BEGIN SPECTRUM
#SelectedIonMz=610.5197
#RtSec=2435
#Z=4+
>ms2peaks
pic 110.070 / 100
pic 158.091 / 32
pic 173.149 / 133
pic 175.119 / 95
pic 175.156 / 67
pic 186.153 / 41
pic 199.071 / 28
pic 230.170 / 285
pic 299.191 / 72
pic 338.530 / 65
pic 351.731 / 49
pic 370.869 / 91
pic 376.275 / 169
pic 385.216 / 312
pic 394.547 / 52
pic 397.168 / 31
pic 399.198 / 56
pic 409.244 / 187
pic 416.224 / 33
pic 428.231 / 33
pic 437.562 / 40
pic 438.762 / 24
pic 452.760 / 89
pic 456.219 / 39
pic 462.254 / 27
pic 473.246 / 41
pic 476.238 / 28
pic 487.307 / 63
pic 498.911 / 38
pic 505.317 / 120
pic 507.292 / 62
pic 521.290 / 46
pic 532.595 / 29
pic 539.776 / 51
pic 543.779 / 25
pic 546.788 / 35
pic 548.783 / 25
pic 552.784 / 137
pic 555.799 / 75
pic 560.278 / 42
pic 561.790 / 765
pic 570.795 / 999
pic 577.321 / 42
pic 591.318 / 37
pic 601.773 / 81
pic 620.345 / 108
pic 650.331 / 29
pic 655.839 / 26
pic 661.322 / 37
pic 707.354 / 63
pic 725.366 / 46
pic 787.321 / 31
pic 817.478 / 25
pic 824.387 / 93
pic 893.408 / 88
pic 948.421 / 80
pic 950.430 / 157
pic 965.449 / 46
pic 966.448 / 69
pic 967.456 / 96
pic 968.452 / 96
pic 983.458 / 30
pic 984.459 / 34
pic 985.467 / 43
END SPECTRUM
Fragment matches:
- intact tag, 230.170
- b(3)++, 409.244
- y(1)+, 376.275
- y(2)+, 505.317
- y(3)+, 620.345
- Imm-H, 110.070
- b(4)++, 452.760
- b(6)-H3PO4++, 555.799
- y(2)-H2O+, 487.307
- b(2)++, 351.731
- b(5)++, 521.290
- b(7)-H3PO4++, 591.318
- b(8)-H3PO4++, 655.839
- b(3)+, 817.478
ID: (+229.16)-K(+229.16)DDSHS(+79.97)AEDS(+79.97)EDEK(+229.16)
Posterior probability: 98%
Modified residues: a TMT 6/10/11-plex tag on the N-terminus, a TMT 6/10/11-plex tag on K1, phosphorylation on S6, phosphorylation on S10 and a TMT 6/10/11-plex tag on K14 | Theoretical neutral mass: 2438.0496 Da | Intensity explained: 23% | Backbone bonds with an ion: 7 of 13 | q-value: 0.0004 | Source protein: Nuclear ubiquitous casein and cyclin-dependent kinase substrate 1 (NUCKS1, Q9H1E3) | Position in protein: 70-83 | Species: Homo sapiens | Neutral mass: 2438.050 Da | Residues whose order the peaks leave open: K1-D2, S6-E11

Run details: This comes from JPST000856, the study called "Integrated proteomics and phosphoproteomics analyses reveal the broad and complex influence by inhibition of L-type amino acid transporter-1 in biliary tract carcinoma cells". Derived from Homo sapiens. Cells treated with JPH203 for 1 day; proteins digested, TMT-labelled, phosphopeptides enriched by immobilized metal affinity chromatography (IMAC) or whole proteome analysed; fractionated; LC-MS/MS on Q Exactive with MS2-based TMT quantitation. Sample conditions: strain: KKU-055; material: biliary tract cancer cells; extract: IMAC phosphopeptide enrichment. Digested with trypsin. Run on Q Exactive.